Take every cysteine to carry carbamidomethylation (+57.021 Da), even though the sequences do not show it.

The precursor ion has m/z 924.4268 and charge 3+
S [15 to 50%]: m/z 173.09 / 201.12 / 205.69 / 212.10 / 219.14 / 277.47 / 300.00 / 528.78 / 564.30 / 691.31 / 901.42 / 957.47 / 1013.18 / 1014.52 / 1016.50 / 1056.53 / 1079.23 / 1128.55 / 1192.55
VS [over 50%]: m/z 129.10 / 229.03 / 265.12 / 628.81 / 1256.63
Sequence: KAYHEQLSVAEITSSCFEPNSQM[+15.9949]V (90%)
Mods: oxidation on M23
Molecular formula: C118H183N31O42S2
Precursor mass error: +0.3 ppm
Share of listed intensity explained: 46%
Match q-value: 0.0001
Protein: Tubulin alpha-8 chain (TUBA8, Q9NY65)
Protein positions: 280-303
Measured neutral mass: 2770.259 Da
Fragment assignments: 201.12 = y2-CH4SO, 212.10 = internal PN, 265.12 = y2, 528.78 = b9(2+), 564.30 = b10(2+), 628.81 = b11(2+), 691.31 = y6, 957.47 = b8, 1056.53 = b9, 1256.63 = b11

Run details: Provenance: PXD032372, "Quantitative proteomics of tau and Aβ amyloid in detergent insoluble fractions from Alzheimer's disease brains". This sample is of Homo sapiens origin. The digestion used Lys-N. Tandem mass spectra were obtained on Orbitrap Eclipse by means of HCD fragmentation.